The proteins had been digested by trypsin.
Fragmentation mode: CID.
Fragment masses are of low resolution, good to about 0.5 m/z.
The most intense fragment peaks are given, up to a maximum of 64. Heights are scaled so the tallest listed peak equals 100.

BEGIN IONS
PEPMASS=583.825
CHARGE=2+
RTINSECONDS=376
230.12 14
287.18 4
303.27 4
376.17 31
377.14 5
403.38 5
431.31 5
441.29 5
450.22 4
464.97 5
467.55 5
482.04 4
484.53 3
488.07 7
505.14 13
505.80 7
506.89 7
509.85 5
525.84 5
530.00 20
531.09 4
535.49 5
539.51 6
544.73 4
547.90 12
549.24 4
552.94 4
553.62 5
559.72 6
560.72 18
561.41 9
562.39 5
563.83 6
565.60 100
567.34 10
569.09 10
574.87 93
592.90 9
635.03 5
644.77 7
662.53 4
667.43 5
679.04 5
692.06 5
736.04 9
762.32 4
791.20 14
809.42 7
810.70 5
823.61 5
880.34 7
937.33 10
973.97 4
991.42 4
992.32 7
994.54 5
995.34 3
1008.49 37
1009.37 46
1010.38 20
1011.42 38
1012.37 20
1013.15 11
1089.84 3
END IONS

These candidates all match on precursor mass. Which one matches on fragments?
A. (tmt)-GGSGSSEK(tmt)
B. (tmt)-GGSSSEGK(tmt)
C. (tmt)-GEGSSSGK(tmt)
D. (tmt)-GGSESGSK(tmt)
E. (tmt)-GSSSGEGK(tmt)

A

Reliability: 99%
Peak labels:
- y1, 376.17
- y2, 505.14
- y7, 880.34
- b1, 287.18
- b4, 488.07
- b7, 791.20
- precursor-H2O^2, 574.87
- y1 iso1, 377.14